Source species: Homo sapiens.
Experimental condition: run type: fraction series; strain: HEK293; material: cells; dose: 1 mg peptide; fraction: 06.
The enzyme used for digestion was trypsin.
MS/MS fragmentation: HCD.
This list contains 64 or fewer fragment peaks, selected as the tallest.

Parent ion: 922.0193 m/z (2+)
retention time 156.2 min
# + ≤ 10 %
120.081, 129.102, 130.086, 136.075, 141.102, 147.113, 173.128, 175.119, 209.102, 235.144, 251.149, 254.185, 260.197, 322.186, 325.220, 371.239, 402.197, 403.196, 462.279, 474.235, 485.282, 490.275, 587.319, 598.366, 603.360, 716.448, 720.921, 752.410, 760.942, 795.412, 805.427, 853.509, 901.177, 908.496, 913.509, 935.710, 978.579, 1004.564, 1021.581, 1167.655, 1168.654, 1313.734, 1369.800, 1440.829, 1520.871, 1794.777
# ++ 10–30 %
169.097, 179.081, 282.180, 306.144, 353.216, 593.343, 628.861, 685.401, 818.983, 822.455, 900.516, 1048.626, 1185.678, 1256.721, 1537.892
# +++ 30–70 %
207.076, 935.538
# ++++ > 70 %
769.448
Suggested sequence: (+43.01)-YVPAIAHLIHSLNPVR [99%]
Chemical formula: C85H135N25O21
Explained intensity: 87%
Cleavages seen: 14 of 15
Residues whose order the peaks leave open: P14-V15
Explained peaks: y1 175.119; y3 371.239; y4 485.282; y5 598.366; y6 685.401; y7 822.455; y8 935.538; y9 1048.626; y10 1185.678; y10++ 593.343; y11 1256.721; y11++ 628.861; y12 1369.800; y13 1440.829; y13++ 720.921; y14 1537.892; y14++ 769.448; y15++ 818.983; b1 207.076; b2 306.144; b3 403.196; b4 474.235; b5 587.319; b7 795.412; b8 908.496; b9 1021.581; y7-NH3 805.427; y10-NH3 1168.654; y14-NH3 1520.871; y14-NH3++ 760.942; a1 179.081; precursor-NH3++ 913.509; int. PA-CO 141.102; int. PA 169.097; int. AH 209.102; int. HL 251.149; int. PAI 282.180; int. IAH 322.186; int. PAIA 353.216; int. PAIAH 490.275; int. PAIAHL 603.360; imm Y 136.075